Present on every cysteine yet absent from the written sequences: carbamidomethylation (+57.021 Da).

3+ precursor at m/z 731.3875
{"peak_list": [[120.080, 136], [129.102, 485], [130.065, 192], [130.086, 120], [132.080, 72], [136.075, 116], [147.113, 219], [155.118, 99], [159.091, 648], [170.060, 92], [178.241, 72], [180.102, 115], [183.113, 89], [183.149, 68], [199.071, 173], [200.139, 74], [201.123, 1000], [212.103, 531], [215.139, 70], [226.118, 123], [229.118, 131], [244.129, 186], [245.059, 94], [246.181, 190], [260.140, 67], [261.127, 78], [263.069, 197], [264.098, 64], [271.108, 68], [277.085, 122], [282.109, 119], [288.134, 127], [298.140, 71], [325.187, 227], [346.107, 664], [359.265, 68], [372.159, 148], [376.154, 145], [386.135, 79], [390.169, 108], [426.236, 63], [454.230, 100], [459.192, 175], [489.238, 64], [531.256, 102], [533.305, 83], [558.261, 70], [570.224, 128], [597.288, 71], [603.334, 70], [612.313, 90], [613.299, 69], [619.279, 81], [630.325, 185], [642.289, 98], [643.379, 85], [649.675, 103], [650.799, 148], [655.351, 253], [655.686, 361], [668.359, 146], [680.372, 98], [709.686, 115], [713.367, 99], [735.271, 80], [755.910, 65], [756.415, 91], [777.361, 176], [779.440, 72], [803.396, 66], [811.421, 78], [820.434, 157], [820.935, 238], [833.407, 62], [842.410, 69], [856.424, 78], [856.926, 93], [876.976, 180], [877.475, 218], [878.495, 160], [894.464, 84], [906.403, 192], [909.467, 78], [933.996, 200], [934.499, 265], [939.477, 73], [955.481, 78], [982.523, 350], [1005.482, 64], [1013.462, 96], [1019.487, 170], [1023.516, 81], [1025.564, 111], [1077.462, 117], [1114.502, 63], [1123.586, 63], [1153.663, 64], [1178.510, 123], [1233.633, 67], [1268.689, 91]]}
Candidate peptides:
* DLPNIEE(+14.02)VDKFFKEDIVK, probability 75%
* DLPNIE(+14.02)EVDKFFKEDIVK, probability 10%
* none of these, probability 15%
The site of the modification is ambiguous.
Measured neutral mass: 2191.141 Da
Fragment matches (best match): 201.123 [a2]; 129.102 [y1-H2O]; 655.686 [y16³⁺ 13C]; 982.523 [y16²⁺]; 934.499 [y15²⁺ 13C]; 655.351 [y16³⁺]; 820.935 [y13²⁺ 13C]; 325.187 [int. LPN]; 147.113 [y1]; 877.475 [y14²⁺ 13C]; 933.996 [y15²⁺]; 246.181 [y2]; 876.976 [y14²⁺]; 878.495 [y7]; 820.434 [y13²⁺]; 120.080 [Imm-F]; 229.118 [b2]; 130.086 [y1-NH3]; 1025.564 [y8]; 454.230 [int. PNIE]; 756.415 [y12²⁺ 13C]; 1268.689 [y10]; 1023.516 [b17²⁺]; 811.421 [y13-H2O²⁺]; 597.288 [int. PNIEE(+14.02)]; 603.334 [y5]; 359.265 [y3]; 755.910 [y12²⁺]; 1153.663 [y9]

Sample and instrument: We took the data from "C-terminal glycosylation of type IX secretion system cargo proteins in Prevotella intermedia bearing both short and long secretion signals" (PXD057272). Sample from Prevotella intermedia ATCC 25611 = DSM 20706. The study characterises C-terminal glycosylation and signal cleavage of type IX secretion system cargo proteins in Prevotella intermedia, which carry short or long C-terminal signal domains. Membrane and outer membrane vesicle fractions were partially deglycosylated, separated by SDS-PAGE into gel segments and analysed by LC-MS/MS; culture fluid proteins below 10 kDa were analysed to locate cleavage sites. The proteins were cleaved with trypsin. MS used: Orbitrap Fusion Lumos.